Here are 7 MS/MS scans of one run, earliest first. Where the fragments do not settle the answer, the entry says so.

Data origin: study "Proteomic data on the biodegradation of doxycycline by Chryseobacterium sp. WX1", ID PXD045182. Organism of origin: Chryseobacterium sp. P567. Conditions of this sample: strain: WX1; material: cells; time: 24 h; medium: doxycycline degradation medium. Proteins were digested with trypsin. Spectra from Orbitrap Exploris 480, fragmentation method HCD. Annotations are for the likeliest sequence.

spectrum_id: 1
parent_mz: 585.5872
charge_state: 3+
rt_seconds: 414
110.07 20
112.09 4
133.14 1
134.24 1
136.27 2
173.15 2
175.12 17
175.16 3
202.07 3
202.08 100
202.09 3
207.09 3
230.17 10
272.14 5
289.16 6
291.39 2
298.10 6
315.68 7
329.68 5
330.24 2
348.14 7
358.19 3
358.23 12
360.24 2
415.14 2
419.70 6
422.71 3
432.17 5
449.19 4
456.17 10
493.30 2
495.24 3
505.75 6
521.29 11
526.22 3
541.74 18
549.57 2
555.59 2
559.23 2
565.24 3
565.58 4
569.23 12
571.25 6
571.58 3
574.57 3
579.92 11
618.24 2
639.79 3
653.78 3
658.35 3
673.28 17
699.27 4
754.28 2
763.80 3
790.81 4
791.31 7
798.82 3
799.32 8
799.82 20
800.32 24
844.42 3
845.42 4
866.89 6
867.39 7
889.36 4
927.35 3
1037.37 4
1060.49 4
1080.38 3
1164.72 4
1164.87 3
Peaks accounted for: 175.12 y1 +R; 289.16 y2 +N; 449.19 y3 +C(+57.02); 673.28 y5 +SH; 456.17 y7++ +TD(+21.98); 699.27 y11++; 358.23 b1 +(+229.16)-Q; 521.29 b2 +Y; 658.35 b3 +H; 329.68 b3++; 358.19 b4++ +G; 844.42 b5 +E; 422.71 b5++; 541.74 b7++ +TD(+21.98); 653.78 b9++ +SH; 272.14 y2-NH3; 432.17 y3-NH3; 569.23 y4-NH3; 1080.38 y9-NH3; 330.24 a1; 493.30 a2; 579.92 precursor-NH3+++; 110.07 immonium H; 112.09 immonium R-NH3; 230.17 tag ion
Hits:
1. (+229.16)-QYHGETDSHC(+57.02)NR and a sodium ion in place of a proton (+21.982 Da), position not fixed by the fragments	90%

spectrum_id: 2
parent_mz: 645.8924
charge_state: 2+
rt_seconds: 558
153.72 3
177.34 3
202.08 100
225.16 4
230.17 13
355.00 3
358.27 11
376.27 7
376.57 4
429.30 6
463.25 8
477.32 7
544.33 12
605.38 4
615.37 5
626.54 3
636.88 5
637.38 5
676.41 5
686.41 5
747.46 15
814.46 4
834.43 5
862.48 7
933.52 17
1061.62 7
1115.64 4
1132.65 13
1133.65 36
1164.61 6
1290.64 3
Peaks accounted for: 376.27 y1 +K(+229.16); 477.32 y2 +T; 605.38 y3 +Q; 676.41 y4 +A; 747.46 y5 +A; 862.48 y6 +D; 933.52 y7 +A; 429.30 b2 +K(+229.16)A; 544.33 b3 +D; 615.37 b4 +A; 686.41 b5 +A; 814.46 b6 +Q; 358.27 y1-H2O; 637.38 precursor-NH3++; 230.17 tag ion
Hits:
1. K(+229.16)ADAAQTK(+229.16)	50%
2. (+229.16)-KADAAQTK(+229.16)	50%
Same sequence; the site is what is uncertain.

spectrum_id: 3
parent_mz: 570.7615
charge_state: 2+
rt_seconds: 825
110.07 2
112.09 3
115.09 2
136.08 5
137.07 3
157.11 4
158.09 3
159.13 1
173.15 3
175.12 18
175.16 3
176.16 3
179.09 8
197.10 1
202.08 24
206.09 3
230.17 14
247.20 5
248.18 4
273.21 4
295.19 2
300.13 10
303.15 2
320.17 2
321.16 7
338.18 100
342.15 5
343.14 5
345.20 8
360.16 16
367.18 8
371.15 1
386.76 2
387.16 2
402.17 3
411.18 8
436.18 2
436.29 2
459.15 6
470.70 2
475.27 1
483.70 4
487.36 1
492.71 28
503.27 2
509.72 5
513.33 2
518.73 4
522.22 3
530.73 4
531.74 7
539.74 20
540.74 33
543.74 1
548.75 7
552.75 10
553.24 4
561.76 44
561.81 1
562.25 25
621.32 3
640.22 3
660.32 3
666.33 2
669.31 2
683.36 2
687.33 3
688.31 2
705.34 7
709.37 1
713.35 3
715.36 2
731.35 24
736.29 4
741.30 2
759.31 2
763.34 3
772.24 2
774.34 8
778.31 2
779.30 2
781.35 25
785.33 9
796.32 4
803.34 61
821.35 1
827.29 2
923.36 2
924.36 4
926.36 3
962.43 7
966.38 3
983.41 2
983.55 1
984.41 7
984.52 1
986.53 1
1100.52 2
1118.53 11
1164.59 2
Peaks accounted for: 175.12 y1 +R; 338.18 y2 +Y; 796.32 y6; 345.20 b1 +(+229.16)-D; 503.27 b3 +GT; 666.33 b4 +Y; 803.34 b5 +D(+21.98); 157.11 y1-H2O; 158.09 y1-NH3; 320.17 y2-H2O; 321.16 y2-NH3; 778.31 y6-H2O; 779.30 y6-NH3; 785.33 b5-H2O; 475.27 a3; 561.76 precursor-H2O++; 562.25 precursor-NH3++; 459.15 internal GTYD(+21.98); 112.09 immonium R-NH3; 136.08 immonium Y; 230.17 tag ion
Hits:
1. (+229.16)-DGTYDYR with a sodium ion in place of a proton (+21.982 Da); the site is not settled	90%

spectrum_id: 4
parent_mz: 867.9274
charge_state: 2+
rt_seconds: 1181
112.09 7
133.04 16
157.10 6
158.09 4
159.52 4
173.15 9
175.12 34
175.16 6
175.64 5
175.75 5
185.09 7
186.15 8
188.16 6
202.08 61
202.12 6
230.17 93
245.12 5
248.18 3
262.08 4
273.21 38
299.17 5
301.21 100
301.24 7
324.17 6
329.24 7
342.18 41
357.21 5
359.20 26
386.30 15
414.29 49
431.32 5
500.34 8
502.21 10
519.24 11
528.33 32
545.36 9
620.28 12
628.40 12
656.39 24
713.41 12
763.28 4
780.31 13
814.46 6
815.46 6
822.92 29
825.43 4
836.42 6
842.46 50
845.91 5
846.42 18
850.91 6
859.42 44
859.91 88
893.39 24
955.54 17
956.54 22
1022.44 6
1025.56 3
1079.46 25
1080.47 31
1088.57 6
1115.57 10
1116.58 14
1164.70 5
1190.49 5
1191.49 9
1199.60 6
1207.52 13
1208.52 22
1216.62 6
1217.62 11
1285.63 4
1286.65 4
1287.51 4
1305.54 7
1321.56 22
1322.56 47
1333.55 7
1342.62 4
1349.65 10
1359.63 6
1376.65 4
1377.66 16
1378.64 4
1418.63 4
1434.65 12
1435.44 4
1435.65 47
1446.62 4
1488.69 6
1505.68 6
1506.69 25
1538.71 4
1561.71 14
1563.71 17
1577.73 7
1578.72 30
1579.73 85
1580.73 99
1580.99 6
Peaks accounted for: 175.12 y1 +R; 359.20 y3 +PS; 519.24 y4 +C(+57.02); 620.28 y5 +T; 780.31 y6 +C(+57.02); 893.39 y7 +I; 1022.44 y8 +E; 1079.46 y9 +G; 1207.52 y10 +Q; 1321.56 y11 +N; 1434.65 y12 +L; 301.21 b1 +(+229.16)-A; 414.29 b2 +L; 528.33 b3 +N; 656.39 b4 +Q; 713.41 b5 +G; 842.46 b6 +E; 955.54 b7 +I; 1115.57 b8 +C(+57.02); 1216.62 b9 +T; 1376.65 b10 +C(+57.02); 158.09 y1-NH3; 245.12 y2-NH3; 342.18 y3-NH3; 502.21 y4-NH3; 763.28 y6-NH3; 1190.49 y10-NH3; 825.43 b6-NH3; 1199.60 b9-NH3; 273.21 a1; 386.30 a2; 500.34 a3; 628.40 a4; 814.46 a6; 859.42 precursor-NH3++; 112.09 immonium R-NH3; 133.04 immonium C(cam); 230.17 tag ion; 1080.47 y9 iso1
Hits:
1. (+229.16)-ALNQGEIC(+57.02)TC(+57.02)PSR	99%

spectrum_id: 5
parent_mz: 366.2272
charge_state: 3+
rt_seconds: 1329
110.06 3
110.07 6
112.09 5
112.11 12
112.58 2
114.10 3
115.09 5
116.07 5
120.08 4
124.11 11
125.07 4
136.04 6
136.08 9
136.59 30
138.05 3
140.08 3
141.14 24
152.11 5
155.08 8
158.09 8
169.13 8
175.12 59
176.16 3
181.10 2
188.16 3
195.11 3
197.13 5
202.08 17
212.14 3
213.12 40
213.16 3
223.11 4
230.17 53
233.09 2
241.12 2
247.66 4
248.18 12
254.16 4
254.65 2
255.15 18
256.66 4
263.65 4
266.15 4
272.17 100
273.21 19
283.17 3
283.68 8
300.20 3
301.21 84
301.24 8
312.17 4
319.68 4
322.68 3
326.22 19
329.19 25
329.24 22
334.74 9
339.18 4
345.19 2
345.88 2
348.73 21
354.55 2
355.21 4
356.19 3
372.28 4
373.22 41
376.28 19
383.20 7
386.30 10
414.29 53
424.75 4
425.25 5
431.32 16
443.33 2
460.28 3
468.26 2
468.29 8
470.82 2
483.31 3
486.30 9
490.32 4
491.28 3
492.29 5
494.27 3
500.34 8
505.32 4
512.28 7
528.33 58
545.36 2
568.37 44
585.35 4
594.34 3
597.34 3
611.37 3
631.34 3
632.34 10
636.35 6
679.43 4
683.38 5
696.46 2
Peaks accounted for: 175.12 y1 +R; 272.17 y2 +P; 136.59 y2++; 373.22 y3 +T; 486.30 y4 +L; 683.38 y6 +NT(-18.01); 301.21 b1 +(+229.16)-A; 414.29 b2 +L; 528.33 b3 +N; 611.37 b4 +T(-18.01); 158.09 y1-NH3; 254.16 y2-H2O; 255.15 y2-NH3; 355.21 y3-H2O; 356.19 y3-NH3; 468.29 y4-H2O; 594.34 b4-NH3; 273.21 a1; 386.30 a2; 500.34 a3; 169.13 internal T(-18.01)L-CO; 197.13 internal T(-18.01)L; 112.09 immonium R-NH3; 230.17 tag ion
Hits:
1. (+229.16)-ALNT(-18.01)LTPR	90%

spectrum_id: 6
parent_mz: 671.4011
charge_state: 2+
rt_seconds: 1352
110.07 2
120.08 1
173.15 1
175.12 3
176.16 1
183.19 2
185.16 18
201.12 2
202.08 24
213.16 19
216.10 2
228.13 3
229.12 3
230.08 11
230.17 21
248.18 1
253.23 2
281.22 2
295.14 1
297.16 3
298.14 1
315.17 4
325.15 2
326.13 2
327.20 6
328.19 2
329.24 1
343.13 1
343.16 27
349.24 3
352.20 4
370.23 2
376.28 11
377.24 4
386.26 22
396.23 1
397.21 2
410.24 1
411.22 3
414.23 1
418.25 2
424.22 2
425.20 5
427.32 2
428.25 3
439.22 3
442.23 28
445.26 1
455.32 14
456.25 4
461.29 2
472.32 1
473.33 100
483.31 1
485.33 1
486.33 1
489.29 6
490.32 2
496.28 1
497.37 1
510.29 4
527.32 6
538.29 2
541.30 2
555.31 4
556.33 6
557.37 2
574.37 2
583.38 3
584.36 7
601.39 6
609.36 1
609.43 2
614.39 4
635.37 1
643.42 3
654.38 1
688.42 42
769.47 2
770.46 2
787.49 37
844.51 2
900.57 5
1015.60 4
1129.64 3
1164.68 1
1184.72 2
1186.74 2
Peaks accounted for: 376.28 y1 +K(+229.16); 473.33 y2 +P; 601.39 y3 +Q; 688.42 y4 +S; 787.49 y5 +V; 900.57 y6 +I; 1015.60 y7 +D; 1129.64 y8 +N; 213.16 b2 +VL; 327.20 b3 +N; 442.23 b4 +D; 555.31 b5 +I; 654.38 b6 +V; 455.32 y2-H2O; 583.38 y3-H2O; 584.36 y3-NH3; 769.47 y5-H2O; 770.46 y5-NH3; 424.22 b4-H2O; 425.20 b4-NH3; 538.29 b5-NH3; 185.16 a2; 414.23 a4; 527.32 a5; 201.12 internal DI-CO; 216.10 internal SQ; 228.13 internal LN; 229.12 internal DI; 230.08 internal ND; 297.16 internal VSQ-H2O; 315.17 internal VSQ; 328.19 internal DIV; 343.16 internal LND; 428.25 internal IVSQ; 456.25 internal LNDI; 230.17 tag ion
Hits:
1. VLNDIVSQPK(+229.16)	99%

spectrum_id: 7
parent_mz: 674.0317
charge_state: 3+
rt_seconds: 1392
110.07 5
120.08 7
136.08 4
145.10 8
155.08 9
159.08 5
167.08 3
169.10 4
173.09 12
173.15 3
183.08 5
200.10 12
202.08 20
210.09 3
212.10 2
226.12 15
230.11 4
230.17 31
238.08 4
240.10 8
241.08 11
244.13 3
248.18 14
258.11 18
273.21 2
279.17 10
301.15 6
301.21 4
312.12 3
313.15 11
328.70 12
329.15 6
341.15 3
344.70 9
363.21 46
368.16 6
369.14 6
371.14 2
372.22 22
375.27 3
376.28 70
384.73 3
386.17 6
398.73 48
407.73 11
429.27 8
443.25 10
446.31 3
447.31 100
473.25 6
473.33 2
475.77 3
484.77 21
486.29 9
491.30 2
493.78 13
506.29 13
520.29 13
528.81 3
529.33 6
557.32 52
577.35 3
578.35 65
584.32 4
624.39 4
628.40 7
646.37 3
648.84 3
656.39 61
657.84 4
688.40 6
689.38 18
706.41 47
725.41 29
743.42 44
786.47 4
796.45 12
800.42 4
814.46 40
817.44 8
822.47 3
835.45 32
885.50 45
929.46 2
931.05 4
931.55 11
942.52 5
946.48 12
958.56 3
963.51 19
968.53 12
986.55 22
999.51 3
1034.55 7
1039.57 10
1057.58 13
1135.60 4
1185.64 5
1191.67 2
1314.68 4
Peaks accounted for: 376.28 y1 +K(+229.16); 447.31 y2 +A; 578.35 y3 +M; 706.41 y4 +Q; 835.45 y5 +E; 963.51 y6 +Q; 1034.55 y7 +A; 1135.60 y8 +T; 301.21 b1 +(+229.16)-A; 429.27 b2 +Q; 486.29 b3 +G; 557.32 b4 +A; 656.39 b5 +V; 743.42 b6 +S; 814.46 b7 +A; 885.50 b8 +A; 986.55 b9 +T; 1057.58 b10 +A; 1185.64 b11 +Q; 1314.68 b12 +E; 688.40 y4-H2O; 689.38 y4-NH3; 817.44 y5-H2O; 946.48 y6-NH3; 473.25 y6-H2O++; 725.41 b6-H2O; 796.45 b7-H2O; 968.53 b9-H2O; 1039.57 b10-H2O; 273.21 a1; 529.33 a4; 628.40 a5; 786.47 a7; 958.56 a9; 145.10 internal AT-CO; 155.08 internal AT-H2O; 159.08 internal SA; 173.09 internal AT; 200.10 internal AQ; 212.10 internal SAA-H2O; 226.12 internal AAT-H2O; 230.11 internal SAA; 240.10 internal QE-H2O; 244.13 internal AAT; 258.11 internal QE; 301.15 internal TAQ; 329.15 internal AQE; 368.16 internal QEQ-H2O; 386.17 internal QEQ; 230.17 tag ion
Hits:
1. (+229.16)-AQGAVSAATAQEQMAK(+229.16)	99%